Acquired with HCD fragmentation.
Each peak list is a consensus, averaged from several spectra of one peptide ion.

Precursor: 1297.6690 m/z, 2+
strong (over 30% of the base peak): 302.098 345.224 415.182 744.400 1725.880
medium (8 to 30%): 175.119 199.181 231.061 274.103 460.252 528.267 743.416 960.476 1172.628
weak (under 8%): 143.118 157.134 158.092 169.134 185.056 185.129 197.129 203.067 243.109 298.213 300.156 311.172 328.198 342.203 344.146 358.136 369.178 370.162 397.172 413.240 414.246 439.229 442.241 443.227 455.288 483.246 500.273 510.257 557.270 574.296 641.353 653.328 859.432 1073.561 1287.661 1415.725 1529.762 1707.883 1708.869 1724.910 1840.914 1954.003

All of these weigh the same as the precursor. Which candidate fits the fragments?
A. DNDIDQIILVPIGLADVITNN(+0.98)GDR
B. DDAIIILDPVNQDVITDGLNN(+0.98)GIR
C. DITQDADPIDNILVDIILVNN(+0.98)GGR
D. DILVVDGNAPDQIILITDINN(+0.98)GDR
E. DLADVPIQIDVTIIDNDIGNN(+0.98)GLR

Answer: B
Matched b and y ions stand at 1 for A, 20 for B, 1 for C, 3 for D and 9 for E.

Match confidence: 0.99
Matched peaks:
- 157.134: internal AI-28
- 158.092: y1-17
- 169.134: internal PV-28
- 175.119: y1
- 185.129: internal AI
- 197.129: internal PV
- 203.067: a2
- 231.061: b2
- 243.109: internal NQ
- 274.103: a3
- 298.213: internal AII
- 300.156: internal DAI
- 302.098: b3
- 311.172: internal PVN
- 328.198: y3-17
- 342.203: internal ILD
- 345.224: y3
- 358.136: internal NQD
- 397.172: b4-18
- 413.240: internal DAII
- 415.182: b4
- 439.229: internal PVNQ
- 442.241: y4-18
- 443.227: y4-17
- 455.288: internal IILD
- 460.252: y4
- 500.273: a5
- 510.257: b5-18
- 528.267: b5
- 557.270: y5-17
- 574.296: y5
- 641.353: b6
- 653.328: internal PVNQDV
- 744.400: y7
- 859.432: y8
- 960.476: y9
- 1073.561: y10
- 1172.628: y11
- 1287.661: y12
- 1415.725: y13
- 1529.762: y14
- 1707.883: y16-18
- 1708.869: y16-18 13C
- 1725.880: y16
- 1840.914: y17
- 1954.003: y18